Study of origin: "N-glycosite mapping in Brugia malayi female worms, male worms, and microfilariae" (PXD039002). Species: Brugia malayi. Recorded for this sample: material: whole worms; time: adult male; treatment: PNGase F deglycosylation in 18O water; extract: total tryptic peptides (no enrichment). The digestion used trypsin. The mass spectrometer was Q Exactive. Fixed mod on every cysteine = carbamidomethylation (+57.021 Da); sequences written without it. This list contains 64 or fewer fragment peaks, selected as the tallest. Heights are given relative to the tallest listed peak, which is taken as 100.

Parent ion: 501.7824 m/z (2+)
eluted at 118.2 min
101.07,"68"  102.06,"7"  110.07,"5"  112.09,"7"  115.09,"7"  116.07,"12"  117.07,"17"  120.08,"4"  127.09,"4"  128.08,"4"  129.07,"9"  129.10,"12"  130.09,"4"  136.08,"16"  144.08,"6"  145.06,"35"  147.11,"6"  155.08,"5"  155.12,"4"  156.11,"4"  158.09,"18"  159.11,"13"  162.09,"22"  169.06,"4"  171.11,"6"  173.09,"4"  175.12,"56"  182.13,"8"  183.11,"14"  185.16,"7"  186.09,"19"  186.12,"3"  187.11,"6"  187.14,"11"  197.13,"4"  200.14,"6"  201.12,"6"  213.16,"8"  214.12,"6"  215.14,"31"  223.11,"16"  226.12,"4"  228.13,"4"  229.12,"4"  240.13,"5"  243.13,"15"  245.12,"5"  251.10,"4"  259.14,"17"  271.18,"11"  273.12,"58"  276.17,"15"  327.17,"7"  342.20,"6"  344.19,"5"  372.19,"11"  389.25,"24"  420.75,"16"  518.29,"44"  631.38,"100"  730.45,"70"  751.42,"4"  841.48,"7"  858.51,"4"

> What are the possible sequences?
SGQVLEITR
Confidence in the match: almost certain

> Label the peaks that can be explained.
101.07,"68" [imm Q]  102.06,"7" [imm E]  110.07,"5" [unassigned]  112.09,"7" [imm R-17]  115.09,"7" [unassigned]  116.07,"12" [unassigned]  117.07,"17" [a2]  120.08,"4" [unassigned]  127.09,"4" [unassigned]  128.08,"4" [unassigned]  129.07,"9" [unassigned]  129.10,"12" [unassigned]  130.09,"4" [unassigned]  136.08,"16" [unassigned]  144.08,"6" [unassigned]  145.06,"35" [b2]  147.11,"6" [unassigned]  155.08,"5" [unassigned]  155.12,"4" [unassigned]  156.11,"4" [unassigned]  158.09,"18" [y1-17]  159.11,"13" [unassigned]  162.09,"22" [unassigned]  169.06,"4" [unassigned]  171.11,"6" [unassigned]  173.09,"4" [unassigned]  175.12,"56" [y1]  182.13,"8" [unassigned]  183.11,"14" [unassigned]  185.16,"7" [int(VL-28)]  186.09,"19" [int(GQ)]  186.12,"3" [unassigned]  187.11,"6" [unassigned]  187.14,"11" [int(IT-28)]  197.13,"4" [int(IT-18)]  200.14,"6" [int(QV-28)]  201.12,"6" [unassigned]  213.16,"8" [int(VL)]  214.12,"6" [unassigned]  215.14,"31" [int(IT)]  223.11,"16" [unassigned]  226.12,"4" [unassigned]  228.13,"4" [int(QV)]  229.12,"4" [unassigned]  240.13,"5" [unassigned]  243.13,"15" [int(LE)]  245.12,"5" [a3]  251.10,"4" [unassigned]  259.14,"17" [y2-17]  271.18,"11" [unassigned]  273.12,"58" [b3]  276.17,"15" [y2]  327.17,"7" [unassigned]  342.20,"6" [int(VLE)]  344.19,"5" [a4]  372.19,"11" [b4]  389.25,"24" [y3]  420.75,"16" [y7-18^2]  518.29,"44" [y4]  631.38,"100" [y5]  730.45,"70" [y6]  751.42,"4" [unassigned]  841.48,"7" [y7-17]  858.51,"4" [y7]

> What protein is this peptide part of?
Vacuolar proton pump subunit B (Bma-vha-12, A0A0K0IZ72), residues 66 to 74.

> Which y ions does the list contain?
y1, y2, y3, y4, y5, y6 and y7.

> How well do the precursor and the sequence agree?
Error -0.3 ppm vs. calculated m/z 501.7826.

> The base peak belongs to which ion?
Peak m/z 631.38 -> y5: the last 5 residues (LEITR), charge 1+.